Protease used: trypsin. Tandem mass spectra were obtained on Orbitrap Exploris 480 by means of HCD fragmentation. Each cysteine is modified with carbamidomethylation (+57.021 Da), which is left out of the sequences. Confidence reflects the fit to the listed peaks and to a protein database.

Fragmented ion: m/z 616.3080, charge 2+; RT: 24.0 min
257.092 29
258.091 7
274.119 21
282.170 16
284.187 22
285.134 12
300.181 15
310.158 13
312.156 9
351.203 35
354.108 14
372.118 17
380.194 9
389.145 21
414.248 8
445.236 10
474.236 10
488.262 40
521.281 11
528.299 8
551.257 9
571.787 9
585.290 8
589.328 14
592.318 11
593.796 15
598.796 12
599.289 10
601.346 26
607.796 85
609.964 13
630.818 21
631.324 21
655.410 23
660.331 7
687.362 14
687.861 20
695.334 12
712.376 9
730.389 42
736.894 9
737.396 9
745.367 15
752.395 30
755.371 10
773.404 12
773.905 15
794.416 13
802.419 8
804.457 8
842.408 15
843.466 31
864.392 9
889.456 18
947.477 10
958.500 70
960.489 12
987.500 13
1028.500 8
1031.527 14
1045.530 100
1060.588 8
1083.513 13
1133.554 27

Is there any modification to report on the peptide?
No modification to report.

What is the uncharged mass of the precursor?
Result 1230.601 Da; calc: (m/z − 1.00728) × 2.

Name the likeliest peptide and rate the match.
WSDIELHFGK
Confidence: near certain, 99%

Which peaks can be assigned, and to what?
* 274.119 = b2
* 285.134 = internal HF
* 351.203 = y3
* 380.194 = internal ELH
* 389.145 = b3
* 488.262 = y4
* 601.346 = y5
* 607.796 = precursor-NH3^2
* 712.376 = y6-H2O
* 730.389 = y6
* 843.466 = y7
* 958.500 = y8
* 1045.530 = y9

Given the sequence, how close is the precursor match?
By calculation the m/z is 616.3089, which means an error of -1.5 ppm.

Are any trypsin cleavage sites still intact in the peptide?
No site was missed.

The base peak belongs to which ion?
For m/z 1045.530, the assignment is y9: the last 9 residues (SDIELHFGK), charge 1+.